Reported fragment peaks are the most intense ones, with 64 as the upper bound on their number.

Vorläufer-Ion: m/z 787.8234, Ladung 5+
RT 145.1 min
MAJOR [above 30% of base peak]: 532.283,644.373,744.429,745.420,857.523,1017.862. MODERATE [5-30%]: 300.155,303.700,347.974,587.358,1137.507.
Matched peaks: {"587.36": "y5", "644.37": "y6", "745.42": "y7", "300.16": "b3"}
Candidates, best first:
#1 EGLLQVFVDSAVADFDKLHDLHKESILAVTGEIVAR	0.60
Neutral mass: 3934.081 Da

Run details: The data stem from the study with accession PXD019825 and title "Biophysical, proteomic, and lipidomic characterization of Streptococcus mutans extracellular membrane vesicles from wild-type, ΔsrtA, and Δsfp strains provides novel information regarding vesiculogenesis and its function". Sample source (organism): Streptococcus mutans serotype C. Recorded for this sample: material: cytoplasmic membrane; medium: Terleckyj defined medium; genotype: sfp deletion. Digest: trypsin. MS/MS acquired on Q Exactive HF.